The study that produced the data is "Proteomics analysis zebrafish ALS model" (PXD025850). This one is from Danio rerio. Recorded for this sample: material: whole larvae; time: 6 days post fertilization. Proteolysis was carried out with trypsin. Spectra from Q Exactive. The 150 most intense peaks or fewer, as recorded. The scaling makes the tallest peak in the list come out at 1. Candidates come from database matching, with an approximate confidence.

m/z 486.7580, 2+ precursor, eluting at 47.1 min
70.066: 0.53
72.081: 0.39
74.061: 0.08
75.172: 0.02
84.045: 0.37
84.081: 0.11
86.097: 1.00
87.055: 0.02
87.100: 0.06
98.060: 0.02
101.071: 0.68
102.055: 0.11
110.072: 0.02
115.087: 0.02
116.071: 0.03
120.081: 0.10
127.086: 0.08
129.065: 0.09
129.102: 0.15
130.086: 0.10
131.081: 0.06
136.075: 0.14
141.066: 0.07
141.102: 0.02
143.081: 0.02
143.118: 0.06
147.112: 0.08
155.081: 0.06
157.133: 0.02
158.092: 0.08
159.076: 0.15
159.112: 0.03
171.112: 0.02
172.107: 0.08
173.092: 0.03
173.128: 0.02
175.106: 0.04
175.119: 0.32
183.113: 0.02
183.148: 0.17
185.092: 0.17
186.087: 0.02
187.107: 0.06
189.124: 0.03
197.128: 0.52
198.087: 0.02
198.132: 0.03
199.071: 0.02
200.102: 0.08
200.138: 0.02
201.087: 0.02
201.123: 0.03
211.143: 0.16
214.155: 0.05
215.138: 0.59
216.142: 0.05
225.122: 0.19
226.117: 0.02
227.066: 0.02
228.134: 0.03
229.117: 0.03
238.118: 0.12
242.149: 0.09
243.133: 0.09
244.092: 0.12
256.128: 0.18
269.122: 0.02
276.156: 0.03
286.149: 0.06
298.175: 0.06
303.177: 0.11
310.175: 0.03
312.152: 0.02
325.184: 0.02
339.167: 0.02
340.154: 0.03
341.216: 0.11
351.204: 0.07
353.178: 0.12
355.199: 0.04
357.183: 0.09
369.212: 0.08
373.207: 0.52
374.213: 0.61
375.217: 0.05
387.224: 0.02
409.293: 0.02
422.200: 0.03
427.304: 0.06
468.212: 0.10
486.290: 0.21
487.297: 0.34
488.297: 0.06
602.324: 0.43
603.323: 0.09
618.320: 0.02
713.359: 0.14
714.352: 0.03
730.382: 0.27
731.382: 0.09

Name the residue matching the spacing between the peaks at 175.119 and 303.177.
Between the peaks lies a gap of 128.058, matching glutamine (Q), for which the residue mass is 128.059.

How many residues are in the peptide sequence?
8 residues long.

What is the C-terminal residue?
It is arginine (R).

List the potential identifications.
ELQDIAQR, high

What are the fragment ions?
imm(E-H2O) = 84.045 | imm(L/I) = 86.097 | imm(L/I) iso1 = 87.100 | imm(Q) = 101.071 | a1 = 102.055 | y1-NH3 = 158.092 | y1 = 175.119 | a2 = 215.138 | a2 iso1 = 216.142 | b2-H2O = 225.122 | b2 = 243.133 | y2-NH3 = 286.149 | y2 = 303.177 | b3-H2O = 353.178 | y3-NH3 = 357.183 | y3 = 374.213 | y3 iso1 = 375.217 | b4-H2O = 468.212 | y5 = 602.324 | y5 iso1 = 603.323 | y6-NH3 = 713.359 | y6 = 730.382 | y6 iso1 = 731.382

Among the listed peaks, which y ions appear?
y1, y2, y3, y5 and y6.

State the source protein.
Fructose-bisphosphate aldolase C-B (aldocb, Q8JH70), residues 15 to 22.

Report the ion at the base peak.
That's imm(L/I) at m/z 86.097, in other words the immonium ion of leucine or isoleucine.

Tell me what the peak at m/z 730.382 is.
m/z 730.382 = y6; the last 6 residues (QDIAQR), charge 1+.